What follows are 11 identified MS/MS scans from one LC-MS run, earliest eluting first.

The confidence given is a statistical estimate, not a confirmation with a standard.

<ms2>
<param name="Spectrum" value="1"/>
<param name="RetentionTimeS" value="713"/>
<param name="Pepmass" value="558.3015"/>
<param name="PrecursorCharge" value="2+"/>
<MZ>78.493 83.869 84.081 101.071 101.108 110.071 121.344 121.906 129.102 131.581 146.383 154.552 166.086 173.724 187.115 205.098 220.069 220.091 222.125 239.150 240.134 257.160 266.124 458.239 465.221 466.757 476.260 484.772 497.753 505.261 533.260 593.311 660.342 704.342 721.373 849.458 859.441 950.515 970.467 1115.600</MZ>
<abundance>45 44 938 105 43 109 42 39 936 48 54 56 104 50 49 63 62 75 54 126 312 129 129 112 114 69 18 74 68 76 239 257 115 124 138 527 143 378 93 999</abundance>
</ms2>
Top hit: KQAQHQKTF (confidence 99%)
PTMs: none; Error: +0.1 ppm; Matched intensity: 67%
What each peak is: {"immonium K-NH3": 84.081, "immonium Q": 101.071, "a1+": 101.108, "immonium H": 110.071, "y1+": 166.086, "b2-H2O+": 239.150, "b2-NH3+": 240.134, "b2+": 257.160, "QAQH internal": 465.221, "b8-H2O++": 466.757, "b5+": 593.311, "y5+": 660.342, "b6-NH3+": 704.342, "b6+": 721.373, "b7+": 849.458, "y7+": 859.441, "b8+": 950.515, "y8-NH3+": 970.467, "prec+": 1115.600}

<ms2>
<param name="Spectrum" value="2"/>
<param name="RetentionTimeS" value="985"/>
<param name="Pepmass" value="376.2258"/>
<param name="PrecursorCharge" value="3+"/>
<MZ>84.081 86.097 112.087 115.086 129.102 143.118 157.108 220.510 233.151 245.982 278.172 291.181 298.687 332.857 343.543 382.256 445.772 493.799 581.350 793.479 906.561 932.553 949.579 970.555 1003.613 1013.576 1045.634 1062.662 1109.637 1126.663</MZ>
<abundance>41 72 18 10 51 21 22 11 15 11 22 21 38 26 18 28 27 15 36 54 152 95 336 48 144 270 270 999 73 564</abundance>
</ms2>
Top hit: RPKM(ox)PGRRL (confidence 90%)
PTMs: oxidation on M4; Error: +0.2 ppm; Matched intensity: 28%
What each peak is: {"immonium K-NH3": 84.081, "immonium L/I": 86.097, "immonium R-NH3": 112.087, "y5-NH3++": 291.181, "b3+": 382.256, "y5-NH3+": 581.350, "y8-CH4SO+": 906.561, "y8+": 970.555, "prec+": 1126.663}

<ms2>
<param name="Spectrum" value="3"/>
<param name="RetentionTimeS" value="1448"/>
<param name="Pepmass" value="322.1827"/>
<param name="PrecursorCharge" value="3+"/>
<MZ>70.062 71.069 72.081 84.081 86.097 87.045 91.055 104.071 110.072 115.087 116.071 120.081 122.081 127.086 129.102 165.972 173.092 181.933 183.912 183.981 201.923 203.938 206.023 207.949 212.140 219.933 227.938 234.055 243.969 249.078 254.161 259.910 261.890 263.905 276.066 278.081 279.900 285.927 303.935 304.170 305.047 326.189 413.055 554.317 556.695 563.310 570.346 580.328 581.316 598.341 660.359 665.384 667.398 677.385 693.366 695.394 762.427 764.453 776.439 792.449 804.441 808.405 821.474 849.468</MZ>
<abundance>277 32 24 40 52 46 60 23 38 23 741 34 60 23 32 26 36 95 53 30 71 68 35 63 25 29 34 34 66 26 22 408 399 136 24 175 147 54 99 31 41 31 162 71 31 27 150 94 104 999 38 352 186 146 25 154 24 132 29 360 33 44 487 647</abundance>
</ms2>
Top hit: RPRTSPPGP (confidence 98%)
PTMs: none; Error: +1.3 ppm; Matched intensity: 53%
What each peak is: {"y1+": 116.071, "y2+": 173.092, "b2+": 254.161, "a5+": 570.346, "b5-H2O+": 580.328, "b5-NH3+": 581.316, "b5+": 598.341, "a6+": 667.398, "b6-H2O+": 677.385, "y7-H2O+": 693.366, "b6+": 695.394, "a7+": 764.453, "b7+": 792.449, "a8+": 821.474, "b8+": 849.468}

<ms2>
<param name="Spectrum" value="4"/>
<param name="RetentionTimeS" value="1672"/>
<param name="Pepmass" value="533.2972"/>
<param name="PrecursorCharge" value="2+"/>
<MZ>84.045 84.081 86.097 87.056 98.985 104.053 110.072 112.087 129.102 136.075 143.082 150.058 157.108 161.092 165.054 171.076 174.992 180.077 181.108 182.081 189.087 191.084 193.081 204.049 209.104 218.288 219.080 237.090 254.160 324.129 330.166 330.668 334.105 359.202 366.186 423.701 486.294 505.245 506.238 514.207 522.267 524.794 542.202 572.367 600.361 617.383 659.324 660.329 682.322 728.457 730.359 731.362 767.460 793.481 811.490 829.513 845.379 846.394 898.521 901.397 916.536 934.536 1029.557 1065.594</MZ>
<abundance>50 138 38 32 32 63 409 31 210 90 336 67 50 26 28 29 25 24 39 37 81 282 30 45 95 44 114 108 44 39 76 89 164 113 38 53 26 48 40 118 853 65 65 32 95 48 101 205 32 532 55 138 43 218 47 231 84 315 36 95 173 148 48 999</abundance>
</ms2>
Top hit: RPKFAKTSM (confidence 99%)
PTMs: none; Error: -0.2 ppm; Matched intensity: 21%
What each peak is: {"immonium K-NH3": 84.081, "immonium M": 104.053, "immonium R-NH3": 112.087, "y1+": 150.058, "y2-H2O+": 219.080, "y2+": 237.090, "b2+": 254.160, "a5+": 572.367, "b5+": 600.361, "b6+": 728.457, "b7-H2O+": 811.490, "b7+": 829.513, "b8-H2O+": 898.521, "b8+": 916.536}
Probably co-isolated: SMDAHPSRY/2 at m/z 532.24, with y1+ 182.081, b3+ 334.105, y4+ 522.267, b5+ 542.202, y5+ 659.324, y6+ 730.359

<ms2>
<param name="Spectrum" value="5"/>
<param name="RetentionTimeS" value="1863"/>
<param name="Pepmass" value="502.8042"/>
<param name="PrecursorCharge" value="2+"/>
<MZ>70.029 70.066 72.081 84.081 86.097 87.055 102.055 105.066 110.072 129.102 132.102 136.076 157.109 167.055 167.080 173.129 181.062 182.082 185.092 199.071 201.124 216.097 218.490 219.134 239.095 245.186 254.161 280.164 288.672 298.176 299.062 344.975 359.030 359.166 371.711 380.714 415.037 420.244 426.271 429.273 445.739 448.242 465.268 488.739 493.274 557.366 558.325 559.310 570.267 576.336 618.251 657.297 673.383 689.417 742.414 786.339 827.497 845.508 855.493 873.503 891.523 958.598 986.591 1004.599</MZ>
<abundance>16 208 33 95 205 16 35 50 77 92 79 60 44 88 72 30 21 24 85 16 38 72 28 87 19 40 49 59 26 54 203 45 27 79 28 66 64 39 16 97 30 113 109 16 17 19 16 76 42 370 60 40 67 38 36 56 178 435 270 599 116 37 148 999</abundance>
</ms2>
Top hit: RPGHKPSIL (confidence 99%)
PTMs: none; Error: +1.1 ppm; Matched intensity: 65%
What each peak is: {"immonium P": 70.066, "immonium K-NH3": 84.081, "immonium L/I": 86.097, "immonium H": 110.072, "y1+": 132.102, "y2+": 245.186, "b2+": 254.161, "PSI-H2O internal": 280.164, "b5++": 288.672, "PSI internal": 298.176, "b7-H2O++": 371.711, "b7++": 380.714, "a4+": 420.244, "KPSI internal": 426.271, "y4+": 429.273, "b4+": 448.242, "y5+": 557.366, "b5-H2O+": 558.325, "b5-NH3+": 559.310, "b5+": 576.336, "b6+": 673.383, "b7-H2O+": 742.414, "a8+": 845.508, "b8-H2O+": 855.493, "b8+": 873.503, "prec+": 1004.599}

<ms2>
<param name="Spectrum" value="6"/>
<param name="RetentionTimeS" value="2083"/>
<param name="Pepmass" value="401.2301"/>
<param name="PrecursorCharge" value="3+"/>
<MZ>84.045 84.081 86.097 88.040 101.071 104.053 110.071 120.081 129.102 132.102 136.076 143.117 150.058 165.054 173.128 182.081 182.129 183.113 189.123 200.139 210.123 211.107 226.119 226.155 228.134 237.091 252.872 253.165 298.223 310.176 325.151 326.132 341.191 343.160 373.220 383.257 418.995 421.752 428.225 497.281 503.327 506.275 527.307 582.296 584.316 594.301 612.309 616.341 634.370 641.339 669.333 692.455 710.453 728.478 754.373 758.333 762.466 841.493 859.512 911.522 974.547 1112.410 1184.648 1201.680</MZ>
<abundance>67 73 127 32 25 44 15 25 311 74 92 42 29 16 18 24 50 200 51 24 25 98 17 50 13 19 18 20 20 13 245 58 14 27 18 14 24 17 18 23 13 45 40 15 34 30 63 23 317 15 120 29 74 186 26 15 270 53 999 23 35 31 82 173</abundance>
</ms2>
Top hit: QVDPKKRISM (confidence 99%)
PTMs: none; Error: +3.0 ppm; Matched intensity: 55%
What each peak is: {"immonium Q-NH3": 84.045, "immonium K-NH3": 84.081, "immonium L/I": 86.097, "immonium D": 88.040, "a1+": 101.071, "immonium M": 104.053, "y1+": 150.058, "a2+": 200.139, "b2-H2O+": 210.123, "b2-NH3+": 211.107, "PK internal": 226.155, "b2+": 228.134, "y2+": 237.091, "b3-H2O+": 325.151, "b3-NH3+": 326.132, "b3+": 343.160, "y6-NH3++": 373.220, "y7-NH3++": 421.752, "y4+": 506.275, "y5+": 634.370, "y6+": 762.466, "y7+": 859.512, "y8+": 974.547}

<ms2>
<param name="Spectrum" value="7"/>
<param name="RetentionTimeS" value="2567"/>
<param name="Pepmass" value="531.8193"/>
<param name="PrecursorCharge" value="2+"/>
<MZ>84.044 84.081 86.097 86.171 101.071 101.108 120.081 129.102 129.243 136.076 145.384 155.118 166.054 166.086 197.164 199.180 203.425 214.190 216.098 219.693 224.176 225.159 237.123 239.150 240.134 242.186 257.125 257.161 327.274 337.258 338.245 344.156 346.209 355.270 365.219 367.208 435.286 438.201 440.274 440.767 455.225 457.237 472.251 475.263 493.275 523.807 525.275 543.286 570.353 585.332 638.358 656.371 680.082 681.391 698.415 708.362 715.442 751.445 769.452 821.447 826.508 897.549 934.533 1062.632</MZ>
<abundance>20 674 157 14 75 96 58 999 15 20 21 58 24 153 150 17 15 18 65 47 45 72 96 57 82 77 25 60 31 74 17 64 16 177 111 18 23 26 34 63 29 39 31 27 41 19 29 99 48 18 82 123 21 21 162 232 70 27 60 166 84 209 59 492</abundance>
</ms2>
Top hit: KLISQQKAF (confidence 99%)
PTMs: none; Error: +0.7 ppm; Matched intensity: 62%
What each peak is: {"immonium Q-NH3": 84.044, "immonium K-NH3": 84.081, "immonium L/I": 86.097, "immonium Q": 101.071, "a1+": 101.108, "immonium F": 120.081, "y1+": 166.086, "a2+": 214.190, "b2-H2O+": 224.176, "b2-NH3+": 225.159, "y2+": 237.123, "b2+": 242.186, "a3+": 327.274, "b3-H2O+": 337.258, "b3-NH3+": 338.245, "SQQ internal": 344.156, "b3+": 355.270, "y3+": 365.219, "b8-H2O++": 440.274, "b8-NH3++": 440.767, "ISQQ internal": 457.237, "SQQK internal": 472.251, "y4-H2O+": 475.263, "y4+": 493.275, "b5+": 570.353, "b6-NH3+": 681.391, "b6+": 698.415, "y6+": 708.362, "y7+": 821.447, "b7+": 826.508, "b8+": 897.549, "y8+": 934.533, "prec+": 1062.632}

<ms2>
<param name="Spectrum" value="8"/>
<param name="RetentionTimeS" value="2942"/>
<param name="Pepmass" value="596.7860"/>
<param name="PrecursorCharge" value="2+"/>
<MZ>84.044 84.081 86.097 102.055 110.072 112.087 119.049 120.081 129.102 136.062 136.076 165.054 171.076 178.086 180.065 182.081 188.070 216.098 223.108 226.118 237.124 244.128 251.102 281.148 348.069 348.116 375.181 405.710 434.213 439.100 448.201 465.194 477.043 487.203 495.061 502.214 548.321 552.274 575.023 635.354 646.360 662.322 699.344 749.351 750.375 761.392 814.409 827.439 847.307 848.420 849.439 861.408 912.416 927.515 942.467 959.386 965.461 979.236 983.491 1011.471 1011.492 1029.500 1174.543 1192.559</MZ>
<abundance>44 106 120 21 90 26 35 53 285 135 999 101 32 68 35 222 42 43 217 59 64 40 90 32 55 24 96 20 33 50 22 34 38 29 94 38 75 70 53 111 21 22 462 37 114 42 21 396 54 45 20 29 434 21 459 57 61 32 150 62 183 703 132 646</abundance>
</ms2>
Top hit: YSDKFRDVY (confidence 99%)
PTMs: none; Error: +1.2 ppm; Matched intensity: 67%
What each peak is: {"immonium K-NH3": 84.081, "immonium R-NH3": 112.087, "immonium F": 120.081, "immonium Y": 136.076, "y1+": 182.081, "a2+": 223.108, "DK internal": 244.128, "b2+": 251.102, "y2+": 281.148, "b3-H2O+": 348.116, "y6-NH3++": 405.710, "b7-NH3++": 448.201, "y4+": 552.274, "y5+": 699.344, "y6+": 827.439, "b7+": 912.416, "y7+": 942.467, "a8+": 983.491, "b8+": 1011.492, "y8+": 1029.500, "prec+": 1192.559}

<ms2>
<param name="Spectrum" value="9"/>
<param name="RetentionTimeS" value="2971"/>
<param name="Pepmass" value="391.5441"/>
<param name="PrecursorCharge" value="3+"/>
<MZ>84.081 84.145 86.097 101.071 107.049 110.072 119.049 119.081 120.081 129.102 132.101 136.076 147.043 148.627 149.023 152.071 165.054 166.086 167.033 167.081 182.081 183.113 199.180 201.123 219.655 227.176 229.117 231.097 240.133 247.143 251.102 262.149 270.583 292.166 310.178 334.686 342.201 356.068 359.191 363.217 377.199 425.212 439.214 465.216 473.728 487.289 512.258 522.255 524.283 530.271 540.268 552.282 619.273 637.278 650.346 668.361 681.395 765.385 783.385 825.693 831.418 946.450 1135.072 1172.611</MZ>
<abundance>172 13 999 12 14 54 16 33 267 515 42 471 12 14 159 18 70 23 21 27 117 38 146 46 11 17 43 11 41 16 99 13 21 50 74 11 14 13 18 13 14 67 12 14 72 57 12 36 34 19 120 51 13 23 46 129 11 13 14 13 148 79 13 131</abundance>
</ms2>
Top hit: LLDYKTEKY (confidence 99%)
PTMs: none; Error: -1.7 ppm; Matched intensity: 60%
What each peak is: {"immonium K-NH3": 84.081, "immonium L/I": 86.097, "immonium Y": 136.076, "y1+": 182.081, "a2+": 199.180, "LD-CO internal": 201.123, "b2+": 227.176, "LD internal": 229.117, "TE internal": 231.097, "y2-H2O+": 292.166, "y2+": 310.178, "y5++": 334.686, "b3+": 342.201, "b6-NH3++": 359.191, "y3+": 439.214, "y7-NH3++": 465.216, "y7++": 473.728, "KTEK internal": 487.289, "y4-H2O+": 522.255, "y8++": 530.271, "y4+": 540.268, "y5-H2O+": 650.346, "y5+": 668.361, "y6+": 831.418, "y7+": 946.450}

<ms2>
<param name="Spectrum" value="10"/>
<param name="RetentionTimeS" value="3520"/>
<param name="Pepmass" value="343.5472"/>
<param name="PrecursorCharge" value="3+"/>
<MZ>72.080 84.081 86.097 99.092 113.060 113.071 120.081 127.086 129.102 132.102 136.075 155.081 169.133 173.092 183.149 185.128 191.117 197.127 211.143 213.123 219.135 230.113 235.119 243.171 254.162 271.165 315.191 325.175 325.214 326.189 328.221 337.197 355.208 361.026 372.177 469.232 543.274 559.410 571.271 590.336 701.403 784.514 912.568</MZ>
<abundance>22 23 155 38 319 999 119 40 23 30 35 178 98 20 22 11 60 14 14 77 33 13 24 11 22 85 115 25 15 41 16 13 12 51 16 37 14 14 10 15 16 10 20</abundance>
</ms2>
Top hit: RPTAFKPVL (confidence 90%)
PTMs: none; Error: +1.9 ppm; Matched intensity: 15%
What each peak is: {"immonium V": 72.080, "immonium K-NH3": 84.081, "immonium L/I": 86.097, "immonium F": 120.081, "y1+": 132.102, "b2+": 254.162, "y3+": 328.221, "b3-H2O+": 337.197, "b3+": 355.208, "b6+": 701.403}

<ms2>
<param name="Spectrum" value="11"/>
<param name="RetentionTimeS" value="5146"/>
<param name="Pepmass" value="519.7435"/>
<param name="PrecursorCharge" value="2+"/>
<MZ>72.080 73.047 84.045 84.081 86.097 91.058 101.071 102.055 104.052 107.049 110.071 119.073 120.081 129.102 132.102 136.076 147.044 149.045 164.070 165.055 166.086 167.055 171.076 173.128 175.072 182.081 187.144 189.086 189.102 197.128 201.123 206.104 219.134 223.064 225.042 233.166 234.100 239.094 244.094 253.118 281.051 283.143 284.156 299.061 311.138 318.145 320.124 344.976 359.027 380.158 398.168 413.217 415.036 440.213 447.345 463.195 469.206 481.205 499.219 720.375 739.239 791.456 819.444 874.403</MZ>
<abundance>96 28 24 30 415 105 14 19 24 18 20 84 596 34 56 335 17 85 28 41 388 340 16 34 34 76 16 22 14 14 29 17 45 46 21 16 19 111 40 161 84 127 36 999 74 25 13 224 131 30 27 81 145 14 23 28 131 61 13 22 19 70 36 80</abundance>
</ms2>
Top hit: YFSTISSSF (confidence 99%)
PTMs: none; Error: +1.8 ppm; Matched intensity: 37%
What each peak is: {"immonium L/I": 86.097, "immonium F": 120.081, "immonium Y": 136.076, "y1+": 166.086, "y2+": 253.118, "a2+": 283.143, "b2+": 311.138, "b3-H2O+": 380.158, "b3+": 398.168, "b4-H2O+": 481.205, "b4+": 499.219}

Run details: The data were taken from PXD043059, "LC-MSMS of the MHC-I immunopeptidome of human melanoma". Sample origin: Homo sapiens. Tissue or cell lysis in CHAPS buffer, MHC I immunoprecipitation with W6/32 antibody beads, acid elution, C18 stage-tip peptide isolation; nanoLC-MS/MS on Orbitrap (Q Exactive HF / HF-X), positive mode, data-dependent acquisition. The peptides went into the measurement without being digested by a protease.